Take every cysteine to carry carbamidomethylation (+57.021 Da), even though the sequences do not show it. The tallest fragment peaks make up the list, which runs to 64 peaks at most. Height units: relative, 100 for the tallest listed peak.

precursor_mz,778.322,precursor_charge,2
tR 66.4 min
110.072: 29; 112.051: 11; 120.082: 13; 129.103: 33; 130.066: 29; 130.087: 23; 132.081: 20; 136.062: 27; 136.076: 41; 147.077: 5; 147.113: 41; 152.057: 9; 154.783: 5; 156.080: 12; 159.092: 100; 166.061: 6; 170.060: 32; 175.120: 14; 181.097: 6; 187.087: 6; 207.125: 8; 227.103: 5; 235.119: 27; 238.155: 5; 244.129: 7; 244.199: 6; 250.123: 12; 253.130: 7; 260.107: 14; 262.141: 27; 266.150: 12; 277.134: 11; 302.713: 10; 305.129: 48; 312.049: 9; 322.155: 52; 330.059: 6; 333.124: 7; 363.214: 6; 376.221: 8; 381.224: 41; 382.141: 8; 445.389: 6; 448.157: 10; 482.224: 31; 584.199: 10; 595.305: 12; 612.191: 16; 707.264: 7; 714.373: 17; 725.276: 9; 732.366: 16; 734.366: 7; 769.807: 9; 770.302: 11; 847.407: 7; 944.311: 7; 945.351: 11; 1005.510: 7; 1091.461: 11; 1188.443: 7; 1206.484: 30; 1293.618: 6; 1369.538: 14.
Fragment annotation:
ion	m/z
immonium W	159.09
a2	322.16
y1	147.11
immonium Y	136.08
y1-H2O	129.10
y4	482.22
y10	1206.48
immonium H	110.07
y2	262.14
y1-NH3	130.09
y6	732.37
y11	1369.54
y5	595.31
parent-NH3 2+ isotope	770.30
y9	1091.46
parent-NH3 2+	769.81
y7	847.41
y2-H2O	244.13
Top hit: WYDDEDHIGYDK (secure, 99%)
Modifications: none
Bond coverage: 9 of 11
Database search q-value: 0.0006
Source protein: Ribosome biogenesis protein BOP1 homolog (Y48B6A.1, Q9U2A9)
Residues: 70-81

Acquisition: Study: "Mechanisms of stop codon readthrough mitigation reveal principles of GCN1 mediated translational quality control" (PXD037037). The study's record names Caenorhabditis elegans and Homo sapiens. The peptides result from digestion with trypsin. Spectra from Q Exactive HF, fragmentation method HCD.